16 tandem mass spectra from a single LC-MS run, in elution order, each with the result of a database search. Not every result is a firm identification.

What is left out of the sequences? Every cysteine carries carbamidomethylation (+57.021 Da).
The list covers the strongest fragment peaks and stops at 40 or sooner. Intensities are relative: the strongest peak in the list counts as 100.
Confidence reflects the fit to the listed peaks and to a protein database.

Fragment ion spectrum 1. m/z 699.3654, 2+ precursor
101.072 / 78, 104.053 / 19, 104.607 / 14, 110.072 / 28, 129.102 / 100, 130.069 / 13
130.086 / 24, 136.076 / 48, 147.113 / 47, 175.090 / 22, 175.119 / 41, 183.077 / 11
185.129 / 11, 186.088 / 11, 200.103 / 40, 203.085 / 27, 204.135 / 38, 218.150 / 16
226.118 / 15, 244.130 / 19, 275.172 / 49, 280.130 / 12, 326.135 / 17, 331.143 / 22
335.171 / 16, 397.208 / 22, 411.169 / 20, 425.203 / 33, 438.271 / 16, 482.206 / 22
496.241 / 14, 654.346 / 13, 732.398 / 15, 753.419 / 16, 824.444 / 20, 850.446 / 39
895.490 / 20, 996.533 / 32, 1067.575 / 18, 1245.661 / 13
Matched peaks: 147.113 = y1 +K; 438.271 = y3 +KY; 654.346 = y5 +TD; 753.419 = y6 +V; 824.444 = y7 +A; 895.490 = y8 +A; 996.533 = y9 +T; 1067.575 = y10 +A; 203.085 = b2 +MA; 331.143 = b3 +Q; 129.102 = y1-H2O; 130.086 = y1-NH3; 175.090 = a2; 226.118 = internal-ATA-H2O; 244.130 = internal-ATA; 101.072 = Imm-Q; 104.053 = Imm-M; 136.076 = Imm-Y
Suggested sequence: MAQATAAVTDKYK [strong]
Chemical formula: C60H100N16O20S; Matched intensity: 53%; Cleavages seen: 9 of 12; Residues the ladder does not order: M1-A2, T9-D10, K11-Y12

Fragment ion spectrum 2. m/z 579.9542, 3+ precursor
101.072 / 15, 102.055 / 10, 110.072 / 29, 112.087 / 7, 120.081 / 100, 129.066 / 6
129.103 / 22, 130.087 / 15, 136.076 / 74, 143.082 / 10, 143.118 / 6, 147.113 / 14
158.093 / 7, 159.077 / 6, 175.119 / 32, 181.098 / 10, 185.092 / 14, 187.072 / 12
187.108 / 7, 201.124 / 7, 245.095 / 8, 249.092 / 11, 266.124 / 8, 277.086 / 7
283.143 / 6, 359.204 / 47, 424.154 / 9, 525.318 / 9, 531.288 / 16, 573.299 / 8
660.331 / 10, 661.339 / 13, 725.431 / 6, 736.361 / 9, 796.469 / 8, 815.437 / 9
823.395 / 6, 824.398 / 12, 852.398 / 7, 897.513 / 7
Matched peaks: 147.113 = y1 +K; 525.318 = y4 +HQI; 725.431 = y6 +SL; 796.469 = y7 +A; 897.513 = y8 +T; 277.086 = b2 +M[Oxidation]E; 424.154 = b3 +F; 129.103 = y1-H2O; 130.087 = y1-NH3; 249.092 = a2; 101.072 = Imm-Q; 102.055 = Imm-E; 110.072 = Imm-H; 120.081 = Imm-F
Suggested sequence: M[Oxidation]EFSTQTTASLHQIK [very strong]
Chemical formula: C74H120N20O26S; Matched intensity: 42%; Cleavages seen: 7 of 14; Residues the ladder does not order: M1-E2, S4-T7, S10-L11, H12-I14

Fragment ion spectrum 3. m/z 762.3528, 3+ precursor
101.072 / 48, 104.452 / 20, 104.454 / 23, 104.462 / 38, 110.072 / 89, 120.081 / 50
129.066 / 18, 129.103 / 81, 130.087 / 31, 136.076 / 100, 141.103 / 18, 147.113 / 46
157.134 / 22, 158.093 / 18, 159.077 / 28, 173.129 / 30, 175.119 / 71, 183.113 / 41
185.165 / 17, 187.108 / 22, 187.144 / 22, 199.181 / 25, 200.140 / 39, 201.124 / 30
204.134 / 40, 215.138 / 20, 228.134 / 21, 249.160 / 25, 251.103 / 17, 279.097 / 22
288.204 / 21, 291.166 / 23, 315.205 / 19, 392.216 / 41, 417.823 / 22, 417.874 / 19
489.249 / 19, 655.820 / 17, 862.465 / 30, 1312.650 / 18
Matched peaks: 147.113 = y1 +K; 204.134 = y2 +G; 291.166 = y3 +S; 392.216 = y4 +T; 862.465 = y8; 228.134 = b2 +QV; 129.103 = y1-H2O; 130.087 = y1-NH3; 187.108 = y2-NH3; 101.072 = a1; 200.140 = a2
Suggested sequence: QVDLM[Oxidation]CDQTTNTTQQITSGK [strong]
Chemical formula: C90H153N27O38S2; Matched intensity: 32%; Cleavages seen: 6 of 19; Residues the ladder does not order: Q1-V2, D3-T12, T13-I16

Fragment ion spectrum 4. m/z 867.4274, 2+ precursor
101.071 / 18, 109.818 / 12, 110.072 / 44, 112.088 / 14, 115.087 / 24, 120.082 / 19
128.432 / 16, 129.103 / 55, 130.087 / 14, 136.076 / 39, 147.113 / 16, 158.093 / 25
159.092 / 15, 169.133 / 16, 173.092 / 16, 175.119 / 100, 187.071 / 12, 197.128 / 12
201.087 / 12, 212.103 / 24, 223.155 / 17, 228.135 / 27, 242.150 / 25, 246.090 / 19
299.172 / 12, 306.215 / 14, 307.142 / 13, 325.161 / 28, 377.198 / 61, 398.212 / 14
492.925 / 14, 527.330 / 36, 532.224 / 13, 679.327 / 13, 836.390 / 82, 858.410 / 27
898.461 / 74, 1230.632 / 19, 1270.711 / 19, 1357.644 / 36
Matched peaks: 175.119 = y1 +R; 377.198 = y3 +MA; 898.461 = y8; 325.161 = b3 +[Gln->pyro-Glu]-QGR; 836.390 = b8; 1357.644 = b13; 679.327 = b13++; 158.093 = y1-NH3; 532.224 = y5-NH3; 858.410 = precursor-H2O++; 169.133 = internal-PV-CO; 173.092 = internal-EA-CO; 187.071 = internal-AD; 197.128 = internal-PV; 201.087 = internal-EA; 101.071 = Imm-Q; 110.072 = Imm-H; 112.088 = Imm-R-NH3
Suggested sequence: [Gln->pyro-Glu]-QGRPVEADHIVGDMAR [strong]
Chemical formula: C72H116N24O24S; Matched intensity: 57%; Cleavages seen: 4 of 15; Residues the ladder does not order: Q1-R3, P4-D8, H9-D13, M14-A15

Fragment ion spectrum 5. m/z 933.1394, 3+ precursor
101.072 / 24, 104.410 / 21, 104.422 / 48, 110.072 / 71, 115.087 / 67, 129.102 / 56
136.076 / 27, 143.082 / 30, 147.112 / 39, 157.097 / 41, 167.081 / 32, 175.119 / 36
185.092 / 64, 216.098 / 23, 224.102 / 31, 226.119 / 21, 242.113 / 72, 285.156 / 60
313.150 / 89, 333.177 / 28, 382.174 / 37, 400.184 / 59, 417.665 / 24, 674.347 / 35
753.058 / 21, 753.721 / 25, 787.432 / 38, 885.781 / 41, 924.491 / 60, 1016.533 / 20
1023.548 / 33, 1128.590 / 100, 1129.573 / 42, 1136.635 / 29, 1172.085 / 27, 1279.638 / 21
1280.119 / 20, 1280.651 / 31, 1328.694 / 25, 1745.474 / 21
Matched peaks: 147.112 = y1 +K; 333.177 = y3 +GE; 674.347 = y6 +NNI; 787.432 = y7 +L; 924.491 = y8 +H; 1023.548 = y9 +V; 1136.635 = y10 +L; 1128.590 = y19++; 1172.085 = y20++ +S; 1279.638 = y23++ +SGA; 885.781 = y24+++ +P; 143.082 = b2 +AA; 129.102 = y1-H2O; 115.087 = a2; 216.098 = internal-SGA; 224.102 = internal-PSG-H2O; 242.113 = internal-PSG; 285.156 = internal-NIG; 313.150 = internal-SPQ; 400.184 = internal-SPQS; 101.072 = Imm-Q; 110.072 = Imm-H; 136.076 = Imm-Y
Suggested sequence: AAPSGASPQSEYIQHHLVHLNNIGEK [strong]
Chemical formula: C122H189N37O39; Matched intensity: 67%; Cleavages seen: 11 of 25; Residues the ladder does not order: S4-A6, P8-H16, N21-I23, G24-E25

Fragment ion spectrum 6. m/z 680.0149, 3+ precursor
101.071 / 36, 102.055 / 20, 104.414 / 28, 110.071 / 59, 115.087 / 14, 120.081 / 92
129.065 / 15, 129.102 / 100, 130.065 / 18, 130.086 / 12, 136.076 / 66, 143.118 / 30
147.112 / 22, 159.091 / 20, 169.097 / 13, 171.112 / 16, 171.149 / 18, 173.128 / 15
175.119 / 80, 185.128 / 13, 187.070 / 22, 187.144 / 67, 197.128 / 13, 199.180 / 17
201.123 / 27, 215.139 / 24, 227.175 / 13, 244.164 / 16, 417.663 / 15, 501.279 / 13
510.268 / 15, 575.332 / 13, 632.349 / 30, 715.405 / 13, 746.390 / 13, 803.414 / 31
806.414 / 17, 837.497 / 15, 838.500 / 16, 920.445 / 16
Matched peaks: 175.119 = y1 +R; 575.332 = y4 +WLT; 632.349 = y5 +G; 920.445 = y7 +CQ; 215.139 = b2 +TI; 510.268 = b5 +SAH; 806.414 = b8 +PQA; 197.128 = b2-H2O; 187.144 = a2; 101.071 = Imm-Q; 110.071 = Imm-H; 159.091 = Imm-W
Suggested sequence: TISAHPQALAQCQGWLTR [strong]
Chemical formula: C88H140N28O26S; Matched intensity: 36%; Cleavages seen: 7 of 17; Residues the ladder does not order: T1-I2, S3-H5, P6-A8, L9-Q11, C12-Q13, W15-T17

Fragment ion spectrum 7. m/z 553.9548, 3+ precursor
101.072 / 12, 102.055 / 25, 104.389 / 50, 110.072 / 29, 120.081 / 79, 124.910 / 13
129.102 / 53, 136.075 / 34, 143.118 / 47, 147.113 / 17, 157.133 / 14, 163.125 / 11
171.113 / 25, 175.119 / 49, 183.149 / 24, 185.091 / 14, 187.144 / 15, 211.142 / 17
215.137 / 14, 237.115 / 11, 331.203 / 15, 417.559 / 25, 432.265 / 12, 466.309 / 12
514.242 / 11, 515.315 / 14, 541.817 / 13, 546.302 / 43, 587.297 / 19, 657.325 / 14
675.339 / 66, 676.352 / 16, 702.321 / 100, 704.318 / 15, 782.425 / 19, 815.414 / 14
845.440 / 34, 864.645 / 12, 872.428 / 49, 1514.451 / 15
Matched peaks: 175.119 = y1 +R; 331.203 = y3 +GV; 546.302 = y5 +NT; 675.339 = y6 +E; 845.440 = y8 +GL; 587.297 = b5; 702.321 = b6 +D; 815.414 = b7 +L; 872.428 = b8 +G; 657.325 = y6-H2O; 102.055 = Imm-E
Suggested sequence: RAMLDDLGLENTGVR [very strong]
Chemical formula: C68H118N22O24S; Matched intensity: 40%; Cleavages seen: 8 of 14; Residues the ladder does not order: R1-D5, N11-T12, G13-V14

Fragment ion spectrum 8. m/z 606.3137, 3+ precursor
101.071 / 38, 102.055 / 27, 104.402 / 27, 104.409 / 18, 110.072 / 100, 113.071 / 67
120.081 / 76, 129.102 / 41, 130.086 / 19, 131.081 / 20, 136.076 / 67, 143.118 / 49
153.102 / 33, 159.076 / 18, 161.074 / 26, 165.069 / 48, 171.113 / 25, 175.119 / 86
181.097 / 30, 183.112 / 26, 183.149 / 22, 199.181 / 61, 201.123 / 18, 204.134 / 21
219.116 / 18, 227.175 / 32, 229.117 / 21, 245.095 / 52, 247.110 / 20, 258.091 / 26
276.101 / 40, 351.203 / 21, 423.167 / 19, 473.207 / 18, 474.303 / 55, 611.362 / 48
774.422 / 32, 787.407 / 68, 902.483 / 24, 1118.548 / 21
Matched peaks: 175.119 = y1 +R; 474.303 = y4 +SLV; 611.362 = y5 +H; 774.422 = y6 +Y; 902.483 = y7 +Q; 1118.548 = y9 +SE; 183.149 = a2; 473.207 = internal-PM[Oxidation]VE; 101.071 = Imm-Q; 102.055 = Imm-E; 110.072 = Imm-H; 136.076 = Imm-Y
Suggested sequence: LPM[Oxidation]VELSEQYHSLVR [strong]
Chemical formula: C80H129N21O25S; Matched intensity: 36%; Cleavages seen: 6 of 14; Residues the ladder does not order: L1-L6, S7-E8, S12-V14

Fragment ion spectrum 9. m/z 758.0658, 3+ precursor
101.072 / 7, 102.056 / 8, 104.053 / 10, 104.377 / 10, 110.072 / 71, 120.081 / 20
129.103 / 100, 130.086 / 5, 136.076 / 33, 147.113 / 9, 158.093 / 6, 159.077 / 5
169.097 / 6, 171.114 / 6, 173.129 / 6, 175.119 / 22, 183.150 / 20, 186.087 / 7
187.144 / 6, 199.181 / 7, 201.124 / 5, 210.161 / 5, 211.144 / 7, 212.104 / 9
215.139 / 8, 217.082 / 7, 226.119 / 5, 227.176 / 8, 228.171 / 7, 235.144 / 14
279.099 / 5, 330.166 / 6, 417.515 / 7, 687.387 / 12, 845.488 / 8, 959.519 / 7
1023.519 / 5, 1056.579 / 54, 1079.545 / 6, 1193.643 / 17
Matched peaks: 175.119 = y1 +R; 845.488 = y8; 959.519 = y9 +N; 1056.579 = y10 +P; 1193.643 = y11 +H; 228.171 = b2 +KV; 1079.545 = b9; 158.093 = y1-NH3; 210.161 = b2-H2O; 211.144 = b2-NH3; 173.129 = internal-TV-CO; 186.087 = internal-NA; 187.144 = internal-TL-CO; 201.124 = internal-TV; 212.104 = internal-PN; 215.139 = internal-TL; 217.082 = internal-SE; 279.099 = internal-YD; 330.166 = internal-SEL; 102.056 = Imm-E; 104.053 = Imm-M; 110.072 = Imm-H; 136.076 = Imm-Y
Suggested sequence: KVSELYDMIHPNANATLTVR [strong]
Chemical formula: C99H162N28O31S; Matched intensity: 57%; Cleavages seen: 6 of 19; Residues the ladder does not order: K1-V2, S3-I9, A13-V19

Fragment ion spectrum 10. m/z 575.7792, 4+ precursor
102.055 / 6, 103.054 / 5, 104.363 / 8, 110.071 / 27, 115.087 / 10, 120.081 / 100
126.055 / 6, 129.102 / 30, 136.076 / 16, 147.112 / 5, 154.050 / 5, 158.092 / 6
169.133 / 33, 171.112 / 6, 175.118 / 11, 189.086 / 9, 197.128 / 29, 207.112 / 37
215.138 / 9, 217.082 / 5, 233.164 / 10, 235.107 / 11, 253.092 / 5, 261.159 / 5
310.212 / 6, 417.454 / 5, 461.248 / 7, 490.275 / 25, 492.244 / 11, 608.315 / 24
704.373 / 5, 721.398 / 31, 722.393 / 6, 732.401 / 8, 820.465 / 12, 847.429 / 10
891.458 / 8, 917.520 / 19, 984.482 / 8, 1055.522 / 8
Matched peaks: 175.118 = y1 +R; 490.275 = y4 +PAF; 732.401 = y6 +LE; 847.429 = y7 +D; 984.482 = y8 +H; 1055.522 = y9 +A; 217.082 = b2 +SE; 492.244 = b4 +KF; 158.092 = y1-NH3; 189.086 = a2; 253.092 = internal-HD; 102.055 = Imm-E; 110.071 = Imm-H; 120.081 = Imm-F; 136.076 = Imm-Y
Suggested sequence: SEKFPTSSFAYAHDLEPAFR [strong]
Chemical formula: C106H150N26O32; Matched intensity: 43%; Cleavages seen: 8 of 19; Residues the ladder does not order: S1-E2, K3-F4, P5-Y11, L15-E16, P17-F19
Probable second peptide in the scan: SFPVIFSQAR (2+, m/z 576.31): 235.107 = b2; 461.248 = y4; 608.315 = y5; 721.398 = y6; 820.465 = y7; 917.520 = y8

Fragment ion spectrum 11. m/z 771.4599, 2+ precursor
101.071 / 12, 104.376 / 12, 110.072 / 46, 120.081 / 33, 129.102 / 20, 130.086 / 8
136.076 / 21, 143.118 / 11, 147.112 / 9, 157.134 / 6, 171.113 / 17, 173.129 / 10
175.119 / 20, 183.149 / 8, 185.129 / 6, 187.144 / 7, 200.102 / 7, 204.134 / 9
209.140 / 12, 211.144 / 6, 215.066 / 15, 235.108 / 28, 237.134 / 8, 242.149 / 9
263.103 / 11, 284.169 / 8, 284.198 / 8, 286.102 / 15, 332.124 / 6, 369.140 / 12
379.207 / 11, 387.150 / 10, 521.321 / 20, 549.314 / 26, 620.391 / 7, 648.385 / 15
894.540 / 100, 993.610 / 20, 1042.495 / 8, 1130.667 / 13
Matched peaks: 175.119 = y1 +R; 894.540 = y8; 993.610 = y9 +V; 1130.667 = y10 +H; 171.113 = b2 +AV; 284.198 = b3 +L; 549.314 = b5 +QH; 648.385 = b6 +V; 143.118 = a2; 521.321 = a5; 620.391 = a6; 157.134 = internal-LA-CO; 185.129 = internal-LA; 209.140 = internal-HV-CO; 237.134 = internal-HV; 242.149 = internal-LQ; 379.207 = internal-LQH; 101.071 = Imm-Q; 110.072 = Imm-H
Suggested sequence: AVLQHVPPVLELAR [strong]
Chemical formula: C71H120N20O18; Matched intensity: 58%; Cleavages seen: 6 of 13; Residues the ladder does not order: A1-V2, P7-A13

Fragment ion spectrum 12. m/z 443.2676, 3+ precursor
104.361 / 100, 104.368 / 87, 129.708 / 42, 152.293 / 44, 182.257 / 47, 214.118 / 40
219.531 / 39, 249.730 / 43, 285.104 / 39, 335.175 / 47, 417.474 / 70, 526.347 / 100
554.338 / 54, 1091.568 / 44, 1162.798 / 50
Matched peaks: 335.175 = y3 +MGK; 554.338 = b5; 526.347 = a5
Suggested sequence: GRLNLLVNIMGK [weak]

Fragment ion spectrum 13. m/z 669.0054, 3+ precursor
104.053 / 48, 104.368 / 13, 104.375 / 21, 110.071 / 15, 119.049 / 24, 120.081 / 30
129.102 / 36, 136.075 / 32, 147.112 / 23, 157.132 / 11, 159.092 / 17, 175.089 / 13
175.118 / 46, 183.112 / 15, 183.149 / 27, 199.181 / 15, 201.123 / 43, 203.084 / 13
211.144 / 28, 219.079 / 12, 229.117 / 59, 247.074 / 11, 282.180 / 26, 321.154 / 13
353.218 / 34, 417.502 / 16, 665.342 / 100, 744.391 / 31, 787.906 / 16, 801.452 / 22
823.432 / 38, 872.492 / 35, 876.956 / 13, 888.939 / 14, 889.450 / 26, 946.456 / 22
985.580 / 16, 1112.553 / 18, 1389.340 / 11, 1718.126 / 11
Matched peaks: 175.118 = y1 +R; 665.342 = y5; 744.391 = y12++; 787.906 = y13++ +S; 823.432 = y14++ +A; 888.939 = y15++ +M; 946.456 = y16++ +D; 229.117 = b2 +ID; 321.154 = y2-NH3; 201.123 = a2; 175.089 = internal-MA-CO; 203.084 = internal-MA; 219.079 = internal-DM-CO; 247.074 = internal-DM; 104.053 = Imm-M; 136.075 = Imm-Y
Suggested sequence: IDMASPNINLRDPVMYR [strong]
Chemical formula: C86H141N25O26S2; Matched intensity: 50%; Cleavages seen: 7 of 16; Residues the ladder does not order: P6-D12, P13-Y16

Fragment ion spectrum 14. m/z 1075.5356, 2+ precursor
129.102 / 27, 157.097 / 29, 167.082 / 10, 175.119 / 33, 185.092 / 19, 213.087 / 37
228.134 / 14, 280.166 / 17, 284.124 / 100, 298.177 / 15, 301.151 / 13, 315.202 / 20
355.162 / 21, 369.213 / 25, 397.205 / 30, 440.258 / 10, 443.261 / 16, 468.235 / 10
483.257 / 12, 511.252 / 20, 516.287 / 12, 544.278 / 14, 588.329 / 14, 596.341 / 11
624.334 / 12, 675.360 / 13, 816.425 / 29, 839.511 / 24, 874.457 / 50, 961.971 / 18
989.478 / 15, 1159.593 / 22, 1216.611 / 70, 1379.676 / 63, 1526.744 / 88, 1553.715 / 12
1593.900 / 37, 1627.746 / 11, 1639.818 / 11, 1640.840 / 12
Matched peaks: 175.119 = y1 +R; 588.329 = y5; 675.360 = y6 +S; 874.457 = y8 +AQ; 989.478 = y9 +D; 1159.593 = y11 +GL; 1216.611 = y12 +G; 1379.676 = y13 +Y; 1526.744 = y14 +F; 1639.818 = y15 +I; 961.971 = y18++ +PDA; 157.097 = b2 +GV; 228.134 = b3 +A; 511.252 = b6 +PDA; 624.334 = b7 +I; 129.102 = a2; 483.257 = a6; 596.341 = a7; 185.092 = internal-PD-CO; 213.087 = internal-PD; 284.124 = internal-APD; 355.162 = internal-APDA; 397.205 = internal-PDAI; 544.278 = internal-PDAIF
Suggested sequence: GVAPDAIFYGGLDAQSGPMKR [very strong]
Chemical formula: C95H148N26O29S; Matched intensity: 73%; Cleavages seen: 12 of 20; Residues the ladder does not order: G1-V2, P4-A6, G11-L12, A14-Q15, G17-K20

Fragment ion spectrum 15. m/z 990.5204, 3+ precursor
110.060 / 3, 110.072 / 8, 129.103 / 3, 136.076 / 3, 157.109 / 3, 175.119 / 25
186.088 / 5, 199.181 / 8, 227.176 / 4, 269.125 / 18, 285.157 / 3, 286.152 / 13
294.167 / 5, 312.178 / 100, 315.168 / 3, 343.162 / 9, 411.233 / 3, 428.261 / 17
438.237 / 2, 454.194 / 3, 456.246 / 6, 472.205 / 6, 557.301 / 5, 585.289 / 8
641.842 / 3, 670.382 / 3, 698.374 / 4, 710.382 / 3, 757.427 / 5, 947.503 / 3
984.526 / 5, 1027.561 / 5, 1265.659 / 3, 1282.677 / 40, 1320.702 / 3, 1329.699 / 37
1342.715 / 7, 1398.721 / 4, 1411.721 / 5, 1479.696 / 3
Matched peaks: 175.119 = y1 +R; 312.178 = y2 +H; 1479.696 = y12; 1342.715 = y23++; 947.503 = y24+++ +R; 286.152 = b2 +ER; 710.382 = b6; 1329.699 = b23++; 157.109 = y1-H2O; 294.167 = y2-H2O; 1411.721 = y24-H2O++; 269.125 = b2-NH3; 1320.702 = b23-H2O++; 984.526 = precursor-H2O+++; 186.088 = internal-GQ; 343.162 = internal-VEN; 110.072 = Imm-H; 136.076 = Imm-Y
Suggested sequence: ERPVVENGQIVIRPINYLAMSYDHR [weak]
Probable second peptide in the scan: IIGGDLEPSAGNVSLEPGVR (2+, m/z 990.52): 227.176 = b2; 428.261 = y4; 456.246 = b5; 557.301 = y5; 698.374 = b7; 757.427 = y7; 1027.561 = y10; 1282.677 = y13

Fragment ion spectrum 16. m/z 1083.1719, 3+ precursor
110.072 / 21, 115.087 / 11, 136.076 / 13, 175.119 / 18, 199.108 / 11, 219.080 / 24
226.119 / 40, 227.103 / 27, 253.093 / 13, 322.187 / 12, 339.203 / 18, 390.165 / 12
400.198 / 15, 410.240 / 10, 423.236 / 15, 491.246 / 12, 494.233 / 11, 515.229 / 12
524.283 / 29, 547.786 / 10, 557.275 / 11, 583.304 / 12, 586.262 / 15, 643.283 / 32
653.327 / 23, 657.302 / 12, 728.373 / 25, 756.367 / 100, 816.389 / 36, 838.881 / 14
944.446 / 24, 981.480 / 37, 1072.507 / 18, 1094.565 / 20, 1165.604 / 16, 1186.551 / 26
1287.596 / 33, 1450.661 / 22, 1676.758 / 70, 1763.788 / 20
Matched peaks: 175.119 = y1 +R; 322.187 = y2 +F; 423.236 = y3 +T; 524.283 = y4 +T; 653.327 = y5 +E; 816.389 = y6 +Y; 944.446 = y7 +Q; 1072.507 = y8 +Q; 1186.551 = y9 +N; 1287.596 = y10 +T; 1450.661 = y11 +Y; 1676.758 = y13 +PE; 838.881 = y13++; 1763.788 = y14 +S; 400.198 = b3 +VYH; 515.229 = b4 +D; 586.262 = b5 +A; 643.283 = b6 +G; 756.367 = b7 +L; 981.480 = b9 +PQ; 491.246 = b9++; 1094.565 = b10 +I; 547.786 = b10++; 1165.604 = b11 +A; 583.304 = b11++; 728.373 = a7; 199.108 = internal-PE-CO; 219.080 = internal-AM[Oxidation]; 226.119 = internal-PQ; 227.103 = internal-PE; 253.093 = internal-HD; 339.203 = internal-LPQ; 390.165 = internal-PEY; 410.240 = internal-PQIA; 557.275 = internal-PQIAM[Oxidation]; 110.072 = Imm-H; 136.076 = Imm-Y
Suggested sequence: VYHDAGLPQIAM[Oxidation]ATSPEYTNQQYETTFR [very strong]
Chemical formula: C143H211N37O48S; Matched intensity: 96%; Cleavages seen: 21 of 27; Residues the ladder does not order: V1-H3, P8-Q9, M12-T14, P16-E17

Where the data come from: Material from Bordetella bronchiseptica was analysed. Experimental condition: material: cells; medium: Stainer-Scholte medium. Enzymatic digestion was performed using trypsin. Measured on Q Exactive.